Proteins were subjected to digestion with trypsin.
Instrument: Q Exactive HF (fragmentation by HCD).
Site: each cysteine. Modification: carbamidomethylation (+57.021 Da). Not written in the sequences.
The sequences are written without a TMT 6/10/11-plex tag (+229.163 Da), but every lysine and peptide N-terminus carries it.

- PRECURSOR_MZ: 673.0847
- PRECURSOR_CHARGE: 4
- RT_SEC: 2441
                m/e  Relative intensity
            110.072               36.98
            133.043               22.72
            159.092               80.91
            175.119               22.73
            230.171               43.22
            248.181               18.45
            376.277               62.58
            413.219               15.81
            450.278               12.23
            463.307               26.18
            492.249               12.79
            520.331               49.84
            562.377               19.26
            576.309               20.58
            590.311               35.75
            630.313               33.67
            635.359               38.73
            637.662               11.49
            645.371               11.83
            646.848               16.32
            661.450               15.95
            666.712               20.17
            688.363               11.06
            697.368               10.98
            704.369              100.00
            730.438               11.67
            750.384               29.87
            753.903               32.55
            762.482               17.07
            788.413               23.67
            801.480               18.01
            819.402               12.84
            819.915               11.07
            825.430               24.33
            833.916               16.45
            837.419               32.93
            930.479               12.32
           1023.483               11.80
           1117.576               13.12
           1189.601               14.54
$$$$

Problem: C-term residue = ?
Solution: K, that is, lysine.

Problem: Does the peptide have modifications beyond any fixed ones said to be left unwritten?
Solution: No reportable modification.

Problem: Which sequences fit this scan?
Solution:
1) AQQMHTGPVLDVCWSDDGSK: 99%

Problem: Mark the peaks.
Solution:
704.37: b11^2+
159.09: imm W
376.28: y1
520.33: y3
230.17: intact tag
635.36: y4
110.07: imm H
590.31: b9^2+
837.42: y6
753.90: b12^2+
750.38: y5
463.31: y2
825.43: b5
133.04: imm C(cam)
833.92: b13^2+
646.85: b10^2+
413.22: b5^2+
819.40: y6-H2O
492.25: b7^2+
1023.48: y7
688.36: b4

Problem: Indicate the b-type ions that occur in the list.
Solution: b4, b5, b7, b9, b10, b11, b12 and b13.